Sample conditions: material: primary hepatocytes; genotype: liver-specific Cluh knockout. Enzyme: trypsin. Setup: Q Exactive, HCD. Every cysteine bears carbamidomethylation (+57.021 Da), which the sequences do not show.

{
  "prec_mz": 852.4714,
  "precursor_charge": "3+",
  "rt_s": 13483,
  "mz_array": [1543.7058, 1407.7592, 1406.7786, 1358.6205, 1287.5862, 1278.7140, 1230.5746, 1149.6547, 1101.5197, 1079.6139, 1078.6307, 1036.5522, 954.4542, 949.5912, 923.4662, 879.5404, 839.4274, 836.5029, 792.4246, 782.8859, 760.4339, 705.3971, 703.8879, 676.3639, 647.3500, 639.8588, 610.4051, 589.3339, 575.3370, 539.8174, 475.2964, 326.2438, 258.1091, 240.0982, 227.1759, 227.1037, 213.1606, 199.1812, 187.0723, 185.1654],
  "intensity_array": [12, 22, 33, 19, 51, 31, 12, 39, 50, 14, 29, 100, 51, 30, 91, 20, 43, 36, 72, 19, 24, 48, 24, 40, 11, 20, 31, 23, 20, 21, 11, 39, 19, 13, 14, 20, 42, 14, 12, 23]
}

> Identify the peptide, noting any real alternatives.
LRLLNPEIEAEQILMSPNSFIK
Confidence in the match: 99%

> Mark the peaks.
y9 1036.5522, y8 923.4662, y7 792.4246, y6 705.3971, b10 1149.6547, b7 836.5029, b12 1406.7786, b11 1278.7140, b5 610.4051, b8 949.5912, b9 1078.6307, b12++ 703.8879, b13++ 760.4339, b9++ 539.8174, b10++ 575.3370, b11++ 639.8588, internal PE 227.1037, internal EQ 258.1091, internal LL-CO 199.1812, internal LL 227.1759, internal EQ-H2O 240.0982, b8++ 475.2964